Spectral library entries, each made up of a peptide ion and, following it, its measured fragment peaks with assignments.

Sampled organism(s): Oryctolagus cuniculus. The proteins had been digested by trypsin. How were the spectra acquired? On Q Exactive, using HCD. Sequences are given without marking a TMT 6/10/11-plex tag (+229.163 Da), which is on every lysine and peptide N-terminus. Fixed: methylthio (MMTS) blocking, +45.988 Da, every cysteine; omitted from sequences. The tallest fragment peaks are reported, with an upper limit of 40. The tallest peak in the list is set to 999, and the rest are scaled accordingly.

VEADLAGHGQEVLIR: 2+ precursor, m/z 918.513
- Mz 110.072 Int 189 = immonium H
- Mz 175.119 Int 466 = y1
- Mz 188.160 Int 88
- Mz 230.170 Int 999 = whole tag
- Mz 301.244 Int 272 = a1
- Mz 329.238 Int 307 = b1
- Mz 401.288 Int 97 = y3
- Mz 430.287 Int 85 = a2
- Mz 458.280 Int 299 = b2
- Mz 500.354 Int 160 = y4
- Mz 529.320 Int 80 = b3
- Mz 540.290 Int 80 = b9++
- Mz 548.803 Int 74
- Mz 562.231 Int 162
- Mz 591.367 Int 231
- Mz 604.318 Int 106 = b10++
- Mz 644.344 Int 577 = b4
- Mz 654.842 Int 79
- Mz 663.284 Int 115
- Mz 668.837 Int 288 = b11++
- Mz 718.374 Int 149 = b12++
- Mz 757.428 Int 161 = b5
- Mz 761.476 Int 129
- Mz 777.322 Int 297
- Mz 814.481 Int 150 = y7
- Mz 828.465 Int 162 = b6
- Mz 848.504 Int 155
- Mz 885.489 Int 173 = b7
- Mz 951.536 Int 102 = y8
- Mz 1008.559 Int 119 = y9
- Mz 1058.644 Int 156
- Mz 1079.589 Int 154
- Mz 1192.679 Int 374 = y11
- Mz 1307.712 Int 104 = y12
- Mz 1378.744 Int 160 = y13
- Mz 1507.786 Int 209 = y14
- Mz 1606.842 Int 87
- Mz 1661.862 Int 85
- Mz 1677.881 Int 159
- Mz 1678.894 Int 395
How sure: good, 90%
Lower-ranked matches: VEADIAGHGQEVLIR (speculative, 5%)

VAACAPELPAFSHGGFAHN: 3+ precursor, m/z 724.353
- Mz 110.068 Int 76
- Mz 110.072 Int 999 = immonium H
- Mz 120.081 Int 205 = immonium F
- Mz 141.102 Int 157 = internal AP-CO
- Mz 161.360 Int 71
- Mz 169.097 Int 281 = internal AP
- Mz 199.107 Int 153 = internal PE-CO
- Mz 209.103 Int 64 = internal AH
- Mz 225.098 Int 67 = internal SH
- Mz 227.102 Int 358 = internal PE
- Mz 230.170 Int 190 = whole tag
- Mz 248.180 Int 97
- Mz 253.093 Int 78 = y2-NH3
- Mz 270.119 Int 275 = y2
- Mz 316.165 Int 80 = internal PAF
- Mz 329.238 Int 218 = b1
- Mz 340.187 Int 72 = internal PEL
- Mz 341.157 Int 65 = y3
- Mz 371.183 Int 70
- Mz 400.274 Int 123 = b2
- Mz 442.220 Int 81
- Mz 470.213 Int 70 = y4-H2O
- Mz 471.312 Int 428 = b3
- Mz 557.250 Int 67
- Mz 602.268 Int 134 = y6
- Mz 611.371 Int 86
- Mz 620.309 Int 513 = b4
- Mz 663.349 Int 94 = a5
- Mz 691.346 Int 848 = b5
- Mz 739.328 Int 99 = y7
- Mz 801.368 Int 147
- Mz 826.356 Int 74 = y8
- Mz 872.403 Int 104
- Mz 889.445 Int 177 = a7
- Mz 917.441 Int 474 = b7
- Mz 1030.524 Int 118 = b8
- Mz 1141.507 Int 92 = y11
- Mz 1797.352 Int 75
- Mz 2037.276 Int 66
- Mz 2152.868 Int 69
How sure: firm, 99%

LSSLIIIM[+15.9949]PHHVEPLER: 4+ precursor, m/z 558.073
- Mz 110.071 Int 782 = immonium H
- Mz 159.091 Int 80
- Mz 166.061 Int 257
- Mz 175.119 Int 446 = y1
- Mz 180.102 Int 274
- Mz 199.180 Int 417 = internal LI-CO
- Mz 207.124 Int 210 = internal PH-CO
- Mz 209.140 Int 154
- Mz 227.175 Int 280 = internal LI
- Mz 228.470 Int 80
- Mz 230.170 Int 257 = whole tag
- Mz 235.118 Int 410 = internal PH
- Mz 275.125 Int 139 = internal HH
- Mz 315.259 Int 134 = a1
- Mz 343.254 Int 215 = b1
- Mz 348.167 Int 105
- Mz 402.290 Int 101 = a2
- Mz 430.286 Int 355 = b2
- Mz 440.237 Int 307 = y7++
- Mz 489.322 Int 207 = a3
- Mz 497.271 Int 124 = y4-NH3
- Mz 499.307 Int 142 = b3-H2O
- Mz 508.765 Int 265 = y8++
- Mz 514.297 Int 439 = y4
- Mz 517.317 Int 973 = b3
- Mz 602.405 Int 398 = a4
- Mz 612.390 Int 90 = b4-H2O
- Mz 630.402 Int 999 = b4
- Mz 643.340 Int 192 = y5
- Mz 712.396 Int 106
- Mz 742.408 Int 364 = y6
- Mz 743.483 Int 470 = b5
- Mz 856.575 Int 128 = b6
- Mz 879.468 Int 641 = y7
- Mz 921.632 Int 83
- Mz 1016.531 Int 86 = y8
- Mz 1113.575 Int 248 = y9
- Mz 1196.627 Int 85
- Mz 1352.473 Int 85
- Mz 2153.143 Int 111
How sure: firm, 99%

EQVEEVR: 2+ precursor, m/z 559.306
- Mz 102.055 Int 269 = immonium E
- Mz 112.087 Int 122 = immonium R-NH3
- Mz 115.087 Int 114
- Mz 116.071 Int 139
- Mz 121.463 Int 63
- Mz 133.294 Int 65
- Mz 142.097 Int 107
- Mz 158.092 Int 221 = y1-NH3
- Mz 175.119 Int 999 = y1
- Mz 183.112 Int 100
- Mz 186.153 Int 104
- Mz 229.118 Int 177 = internal VE
- Mz 230.170 Int 381 = whole tag
- Mz 252.862 Int 64
- Mz 257.161 Int 110 = y2-NH3
- Mz 274.187 Int 924 = y2
- Mz 331.218 Int 97 = a1
- Mz 332.155 Int 77
- Mz 359.212 Int 227 = b1
- Mz 368.192 Int 80
- Mz 403.229 Int 135 = y3
- Mz 487.271 Int 370 = b2
- Mz 586.339 Int 210 = b3
- Mz 605.477 Int 71
- Mz 715.380 Int 251 = b4
- Mz 790.075 Int 116
- Mz 797.366 Int 91
- Mz 816.427 Int 192 = a5
- Mz 844.425 Int 473 = b5
- Mz 945.455 Int 106
- Mz 960.474 Int 138
- Mz 961.480 Int 177
- Mz 962.488 Int 581
- Mz 1133.470 Int 83
How sure: firm, 99%

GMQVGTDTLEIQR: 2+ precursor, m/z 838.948
- Mz 101.836 Int 199
- Mz 137.080 Int 223
- Mz 168.092 Int 217
- Mz 175.119 Int 916 = y1
- Mz 212.872 Int 259
- Mz 230.170 Int 999 = whole tag
- Mz 278.189 Int 238
- Mz 286.151 Int 249 = y2-NH3
- Mz 287.191 Int 404 = b1
- Mz 401.814 Int 270
- Mz 416.262 Int 278 = y3
- Mz 418.231 Int 616 = b2
- Mz 528.525 Int 253
- Mz 546.290 Int 996 = b3
- Mz 617.140 Int 254
- Mz 645.359 Int 482 = b4
- Mz 759.433 Int 664 = y6
- Mz 790.052 Int 437
- Mz 919.468 Int 321
- Mz 1019.496 Int 304 = b8
- Mz 1217.631 Int 316
- Mz 1261.632 Int 396 = b10
- Mz 1519.752 Int 759
- Mz 1606.213 Int 296
- Mz 1678.713 Int 270
How sure: firm, 99%